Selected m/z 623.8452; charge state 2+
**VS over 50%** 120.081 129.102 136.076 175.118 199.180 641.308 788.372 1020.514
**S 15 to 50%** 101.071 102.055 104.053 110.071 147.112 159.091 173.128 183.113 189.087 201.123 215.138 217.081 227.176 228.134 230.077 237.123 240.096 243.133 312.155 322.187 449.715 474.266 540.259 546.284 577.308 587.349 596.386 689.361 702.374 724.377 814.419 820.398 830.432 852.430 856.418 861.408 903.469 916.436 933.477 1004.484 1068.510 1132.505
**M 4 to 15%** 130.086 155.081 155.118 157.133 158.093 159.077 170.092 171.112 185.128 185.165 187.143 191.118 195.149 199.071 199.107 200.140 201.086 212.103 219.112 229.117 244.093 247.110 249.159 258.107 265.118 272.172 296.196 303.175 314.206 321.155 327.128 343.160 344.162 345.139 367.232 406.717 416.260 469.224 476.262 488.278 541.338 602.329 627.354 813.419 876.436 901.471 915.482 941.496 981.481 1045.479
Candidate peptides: {"LISLMSGELQR": 0.99}
Modifications: none
Chemical formula: C53H95N15O17S
Monoisotopic mass: 1245.6751 Da
Precursor mass error: +0.6 ppm
Share of listed intensity explained: 27%
Cleavages seen: 9 of 10
Organism: Homo sapiens
Neutral mass: 1245.676 Da
Stretches of unproven order: none
Peak identities:
* 175.118 = y1 +R
* 303.175 = y2 +Q
* 416.260 = y3 +L
* 602.329 = y5 +GE
* 689.361 = y6 +S
* 820.398 = y7 +M
* 933.477 = y8 +L
* 1020.514 = y9 +S
* 227.176 = b2 +LI
* 314.206 = b3 +S
* 702.374 = b7
* 158.093 = y1-NH3
* 915.482 = y8-H2O
* 296.196 = b3-H2O
* 627.354 = b6-H2O
* 813.419 = b8-H2O
* 199.180 = a2
* 101.071 = Imm-Q
* 102.055 = Imm-E
* 104.053 = Imm-M

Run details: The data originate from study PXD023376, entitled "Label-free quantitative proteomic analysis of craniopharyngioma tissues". Sampled organism(s): Homo sapiens. Label-free proteomic comparison of the two craniopharyngioma subtypes, adamantinomatous (ACP) and papillary (PCP), using frozen tumor tissue. Six ACP and six PCP tumors were each analysed by single-run LC-MS/MS to find subtype-associated protein changes. Conditions of this sample: material: tumor tissue; clinical group: adamantinomatous craniopharyngioma. Enzymatic digestion was performed using trypsin. MS/MS on Q Exactive Plus, fragmentation by HCD.